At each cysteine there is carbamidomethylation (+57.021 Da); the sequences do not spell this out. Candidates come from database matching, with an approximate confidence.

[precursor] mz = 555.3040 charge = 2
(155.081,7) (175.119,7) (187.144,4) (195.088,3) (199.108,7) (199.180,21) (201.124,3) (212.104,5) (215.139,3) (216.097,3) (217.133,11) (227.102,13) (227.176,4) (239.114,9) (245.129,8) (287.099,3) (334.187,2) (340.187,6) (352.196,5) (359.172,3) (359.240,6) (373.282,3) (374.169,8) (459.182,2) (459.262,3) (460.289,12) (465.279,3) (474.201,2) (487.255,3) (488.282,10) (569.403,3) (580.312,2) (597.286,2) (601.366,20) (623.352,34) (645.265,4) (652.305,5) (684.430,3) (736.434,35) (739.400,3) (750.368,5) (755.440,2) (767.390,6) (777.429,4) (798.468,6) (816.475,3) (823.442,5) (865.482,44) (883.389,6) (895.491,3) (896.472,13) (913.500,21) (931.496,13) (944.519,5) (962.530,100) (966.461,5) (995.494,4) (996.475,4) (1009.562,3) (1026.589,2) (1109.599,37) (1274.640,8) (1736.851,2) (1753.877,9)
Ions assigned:
mz,ion
175.119,y(1)
359.240,y(3)
460.289,y(4)
623.352,y(5)
736.434,y(6)
865.482,y(7)
962.530,y(8)
245.129,b(2)
374.169,b(3)
487.255,b(4)
944.519,y(8)-H2O
217.133,a(2)
459.262,a(4)
1109.599,prec
199.108,int. PE-CO
227.102,int. PE
340.187,int. PEL
Plausible peptides:
  FPELYTALR (prob. 99%)
PTMs: none; Chemical formula: C53H80N12O14; Theoretical neutral mass: 1108.5917 Da; Precursor error: +1.6 ppm; Explained intensity: 56%; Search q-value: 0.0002; Residues the ladder does not order: A7-L8

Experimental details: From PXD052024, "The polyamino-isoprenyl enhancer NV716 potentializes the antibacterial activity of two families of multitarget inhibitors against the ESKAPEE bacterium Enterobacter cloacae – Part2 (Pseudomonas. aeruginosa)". The sample material stems from Pseudomonas aeruginosa BWHPSA046. Digestion of the proteins employed trypsin. Spectra from Q Exactive Plus. Fragment peaks have been charge-reduced to 1+ wherever their charge could be determined.